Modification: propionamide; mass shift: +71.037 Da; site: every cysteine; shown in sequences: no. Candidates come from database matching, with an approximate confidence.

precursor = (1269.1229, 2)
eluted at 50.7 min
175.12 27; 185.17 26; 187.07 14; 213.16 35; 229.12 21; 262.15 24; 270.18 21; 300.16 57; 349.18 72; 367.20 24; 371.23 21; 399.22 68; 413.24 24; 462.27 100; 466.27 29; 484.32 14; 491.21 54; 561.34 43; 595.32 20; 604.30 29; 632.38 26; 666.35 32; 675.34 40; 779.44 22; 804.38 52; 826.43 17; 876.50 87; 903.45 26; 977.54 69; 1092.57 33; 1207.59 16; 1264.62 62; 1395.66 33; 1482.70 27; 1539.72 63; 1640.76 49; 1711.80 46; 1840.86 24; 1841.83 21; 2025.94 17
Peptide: VLGEIGQEATGSMGDDTPFAVLSSR
Assignment confidence: very high, 99%
Modified residues: none
Formula: C107H173N29O40S
Calculated monoisotopic mass: 2536.2115 Da
Neutral mass: 2536.231 Da
Order taken from the database: V1-L2, I5-Q7
Assigned peaks:
175.12: y1
262.15: y2
349.18: y3
462.27: y4
561.34: y5
632.38: y6
779.44: y7
876.50: y8
977.54: y9
1092.57: y10
1207.59: y11
1264.62: y12
1395.66: y13
1482.70: y14
1539.72: y15
1640.76: y16
1711.80: y17
1840.86: y18
213.16: b2
270.18: b3
399.22: b4
826.43: b8
185.17: a2
371.23: a4
187.07: int(GE)
300.16: int(LGE)
413.24: int(LGEI)

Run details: Digestion was done with trypsin. Run on Q Exactive.